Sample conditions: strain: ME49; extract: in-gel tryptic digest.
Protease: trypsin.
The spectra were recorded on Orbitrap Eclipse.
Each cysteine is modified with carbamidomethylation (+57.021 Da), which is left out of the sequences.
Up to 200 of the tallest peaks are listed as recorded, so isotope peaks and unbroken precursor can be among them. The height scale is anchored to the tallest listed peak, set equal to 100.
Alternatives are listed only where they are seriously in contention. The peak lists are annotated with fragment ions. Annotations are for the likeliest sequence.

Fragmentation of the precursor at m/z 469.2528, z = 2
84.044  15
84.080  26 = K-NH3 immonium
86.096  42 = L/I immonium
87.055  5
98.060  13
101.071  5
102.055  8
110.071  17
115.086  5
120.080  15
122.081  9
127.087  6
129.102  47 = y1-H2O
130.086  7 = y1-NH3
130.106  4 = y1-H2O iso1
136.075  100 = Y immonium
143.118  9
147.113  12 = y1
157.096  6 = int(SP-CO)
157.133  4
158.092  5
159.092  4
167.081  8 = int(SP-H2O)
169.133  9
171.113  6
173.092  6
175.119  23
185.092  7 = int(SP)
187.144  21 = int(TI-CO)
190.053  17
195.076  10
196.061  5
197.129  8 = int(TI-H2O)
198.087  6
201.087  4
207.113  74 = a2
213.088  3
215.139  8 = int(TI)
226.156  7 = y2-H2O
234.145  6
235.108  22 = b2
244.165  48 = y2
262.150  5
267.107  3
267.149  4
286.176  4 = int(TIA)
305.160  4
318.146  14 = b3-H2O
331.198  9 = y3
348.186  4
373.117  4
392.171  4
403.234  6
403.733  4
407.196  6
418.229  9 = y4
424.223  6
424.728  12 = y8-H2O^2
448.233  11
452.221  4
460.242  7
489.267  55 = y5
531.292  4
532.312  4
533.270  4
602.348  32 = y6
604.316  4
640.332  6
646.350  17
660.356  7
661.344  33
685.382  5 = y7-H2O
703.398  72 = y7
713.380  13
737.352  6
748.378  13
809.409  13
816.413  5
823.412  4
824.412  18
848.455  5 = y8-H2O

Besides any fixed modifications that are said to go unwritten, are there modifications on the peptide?
Nope.

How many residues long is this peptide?
9 residues.

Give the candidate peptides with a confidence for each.
AYTIASSPK (high, 99%)